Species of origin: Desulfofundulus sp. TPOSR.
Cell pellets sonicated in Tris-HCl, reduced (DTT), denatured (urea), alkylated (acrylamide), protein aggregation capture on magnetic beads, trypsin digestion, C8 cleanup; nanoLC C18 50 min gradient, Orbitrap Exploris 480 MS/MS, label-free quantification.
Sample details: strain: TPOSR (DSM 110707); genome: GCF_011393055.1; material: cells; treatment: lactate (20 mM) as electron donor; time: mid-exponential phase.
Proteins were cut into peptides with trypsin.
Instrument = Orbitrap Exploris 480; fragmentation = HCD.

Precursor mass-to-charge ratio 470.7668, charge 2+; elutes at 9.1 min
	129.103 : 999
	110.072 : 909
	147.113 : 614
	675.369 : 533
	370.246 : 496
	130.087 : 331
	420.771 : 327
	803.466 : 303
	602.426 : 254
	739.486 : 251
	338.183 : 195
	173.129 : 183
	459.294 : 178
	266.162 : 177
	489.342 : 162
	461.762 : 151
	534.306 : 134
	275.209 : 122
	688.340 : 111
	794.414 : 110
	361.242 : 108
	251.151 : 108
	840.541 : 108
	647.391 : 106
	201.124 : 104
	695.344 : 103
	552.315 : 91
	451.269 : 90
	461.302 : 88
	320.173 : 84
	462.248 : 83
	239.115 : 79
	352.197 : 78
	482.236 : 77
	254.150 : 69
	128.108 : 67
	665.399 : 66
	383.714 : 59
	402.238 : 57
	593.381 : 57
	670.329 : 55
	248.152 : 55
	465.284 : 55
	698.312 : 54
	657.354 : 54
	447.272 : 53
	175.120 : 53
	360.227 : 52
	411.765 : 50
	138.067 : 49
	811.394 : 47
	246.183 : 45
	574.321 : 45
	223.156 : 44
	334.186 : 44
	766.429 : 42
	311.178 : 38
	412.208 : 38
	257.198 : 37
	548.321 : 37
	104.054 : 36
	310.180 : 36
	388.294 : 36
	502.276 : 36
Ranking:
1. HKTDVGGVK | firm, 99%
Molecular formula: C40H69N13O13
Theoretical neutral mass: 939.5138 Da
Explained intensity: 54%
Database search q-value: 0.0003
Measured neutral mass: 939.519 Da
Cleavage: one end was not made by the enzyme
Assignments: y1-H2O = 129.103 | Imm-H = 110.072 | y1 = 147.113 | y7 = 675.369 | y1-NH3 = 130.087 | y8 = 803.466 | y7^2 = 338.183 | y5 = 459.294 | b2 = 266.162 | prec-H2O^2 = 461.762 | b8 = 794.414 | b7 = 695.344 | prec-NH3^2 = 462.248 | b4 = 482.236 | y8^2 = 402.238 | b2-H2O = 248.152 | y7-H2O = 657.354 | y4 = 360.227 | y2 = 246.183 | y6 = 574.321